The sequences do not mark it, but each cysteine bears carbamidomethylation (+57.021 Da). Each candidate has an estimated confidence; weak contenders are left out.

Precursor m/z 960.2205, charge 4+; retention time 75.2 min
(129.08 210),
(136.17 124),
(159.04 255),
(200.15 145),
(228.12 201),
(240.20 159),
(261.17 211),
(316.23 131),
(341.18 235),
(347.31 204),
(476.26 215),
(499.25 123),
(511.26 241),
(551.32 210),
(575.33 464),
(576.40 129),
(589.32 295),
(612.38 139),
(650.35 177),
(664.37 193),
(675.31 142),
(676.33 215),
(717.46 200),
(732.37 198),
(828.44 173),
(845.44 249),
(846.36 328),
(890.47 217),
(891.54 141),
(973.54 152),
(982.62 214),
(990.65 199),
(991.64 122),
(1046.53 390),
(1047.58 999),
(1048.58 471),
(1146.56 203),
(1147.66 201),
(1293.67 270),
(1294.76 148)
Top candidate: (-17.03)-QKEQFSDGVGYSWIDTLKEVAAQQVSDQQLETAR
Confidence: probable
Competing matches: none in contention
Formula: C167H257N45O59 | Calculated mass: 3836.8493 Da | Precursor mass error: +0.9 ppm | Backbone bonds with an ion: 10 of 33 | Source protein: Asparagine synthetase B [glutamine-hydrolyzing] (asnB, P22106) | Location: 449-482 | Species: Escherichia coli
Peak labels:
(129.08 210) "unassigned",
(136.17 124) "imm. Y",
(159.04 255) "imm. W",
(200.15 145) "unassigned",
(228.12 201) "y2-H2O",
(240.20 159) "b2",
(261.17 211) "unassigned",
(316.23 131) "unassigned",
(341.18 235) "a3",
(347.31 204) "y3",
(476.26 215) "y4",
(499.25 123) "unassigned",
(511.26 241) "unassigned",
(551.32 210) "unassigned",
(575.33 464) "unassigned",
(576.40 129) "unassigned",
(589.32 295) "y5",
(612.38 139) "unassigned",
(650.35 177) "unassigned",
(664.37 193) "unassigned",
(675.31 142) "unassigned",
(676.33 215) "unassigned",
(717.46 200) "y6",
(732.37 198) "b19^3",
(828.44 173) "y7-NH3 or b7-H2O",
(845.44 249) "y7",
(846.36 328) "b7",
(890.47 217) "unassigned",
(891.54 141) "unassigned",
(973.54 152) "unassigned",
(982.62 214) "unassigned",
(990.65 199) "unassigned",
(991.64 122) "unassigned",
(1046.53 390) "unassigned",
(1047.58 999) "y9",
(1048.58 471) "y9 isotope",
(1146.56 203) "y10",
(1147.66 201) "unassigned",
(1293.67 270) "unassigned",
(1294.76 148) "unassigned"

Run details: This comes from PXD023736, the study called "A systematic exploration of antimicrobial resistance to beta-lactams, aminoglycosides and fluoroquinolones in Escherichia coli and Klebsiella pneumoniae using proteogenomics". The sample was taken from Escherichia coli. Conditions of this sample: material: cell pellet; medium: Mueller-Hinton II broth; time: overnight culture. The sample was digested using trypsin. Instrument = Orbitrap Fusion Lumos; fragmentation = HCD. The fragment scans are low resolution (about ±0.5 m/z).